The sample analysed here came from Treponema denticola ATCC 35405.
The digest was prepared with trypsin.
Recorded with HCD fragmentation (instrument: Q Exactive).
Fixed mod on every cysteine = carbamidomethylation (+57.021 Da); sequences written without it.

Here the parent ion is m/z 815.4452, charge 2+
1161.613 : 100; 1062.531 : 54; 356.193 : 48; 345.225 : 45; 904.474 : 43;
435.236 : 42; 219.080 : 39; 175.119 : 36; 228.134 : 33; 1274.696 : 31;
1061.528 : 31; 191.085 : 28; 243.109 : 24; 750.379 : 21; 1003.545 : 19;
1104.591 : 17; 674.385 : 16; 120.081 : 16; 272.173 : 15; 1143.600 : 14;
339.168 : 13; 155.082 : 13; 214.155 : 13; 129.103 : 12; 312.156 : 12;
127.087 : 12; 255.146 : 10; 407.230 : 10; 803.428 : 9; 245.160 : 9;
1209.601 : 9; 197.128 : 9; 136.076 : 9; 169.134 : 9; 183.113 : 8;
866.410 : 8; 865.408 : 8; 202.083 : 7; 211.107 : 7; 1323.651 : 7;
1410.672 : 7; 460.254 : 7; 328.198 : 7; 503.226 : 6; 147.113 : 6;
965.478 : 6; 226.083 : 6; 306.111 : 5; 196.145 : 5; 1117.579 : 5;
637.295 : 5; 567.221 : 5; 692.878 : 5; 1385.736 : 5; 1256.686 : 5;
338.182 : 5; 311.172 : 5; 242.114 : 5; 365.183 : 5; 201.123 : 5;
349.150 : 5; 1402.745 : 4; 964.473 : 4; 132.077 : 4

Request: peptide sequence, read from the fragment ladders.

Since the precursor at m/z 815.4452 has charge 2+, its neutral mass is 1628.876 Da.

y series read C-terminus first; origin at water plus a proton (19.018):
y1 175.119: +156.101 = R
y3 345.225: +170.106 = a gap consistent with A + V, or G + L/I
y4 460.254: +115.029 = D
y6 674.385: +214.131 = a gap consistent with L/I + T
y7 803.428: +129.043 = E
y8 904.474: +101.046 = T
y9 1003.545: +99.071 = V
y10 1104.591: +101.046 = T
y11 1161.613: +57.022 = G
y12 1274.696: +113.083 = L/I
y13 1402.745: +128.049 = Q
MH+ - last y ion: 227.14 = a gap consistent with A + R, or L/I + N, or Q + V

b series (read from the N-terminus; start 1.007, a proton):
b2 228.134: +227.127 = a gap consistent with A + R, or L/I + N, or Q + V
b3 356.193: +128.059 = Q

Reading, N- to C-terminus: <227.127>QLGTVTE<214.131>D<170.106>R (unresolved stretches are given as masses). Any L could be I.

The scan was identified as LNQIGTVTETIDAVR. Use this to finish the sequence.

The gap of 227.127 is LN, calculated 227.127.
The gap of 214.131 is TI, calculated 214.132.
The gap of 170.106 is AV, calculated 170.106.
The whole peptide comes to 1628.873 Da, against 1628.876 measured.

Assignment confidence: very strong, 99%
Labelled peaks: 175.119 [y1+] | 183.113 [int. TV-H2O] | 201.123 [int. TV] | 211.107 [b2-NH3+] | 228.134 [b2+] | 243.109 [int. NQ] | 328.198 [a3+] | 338.182 [b3-H2O+] | 339.168 [b3-NH3+] | 345.225 [y3+] | 356.193 [b3+] | 460.254 [y4+] | 674.385 [y6+] | 692.878 [y13-H2O++] | 803.428 [y7+] | 904.474 [y8+] | 1003.545 [y9+] | 1104.591 [y10+] | 1143.600 [y11-H2O+] | 1161.613 [y11+] | 1256.686 [y12-H2O+] | 1274.696 [y12+] | 1385.736 [y13-NH3+] | 1402.745 [y13+]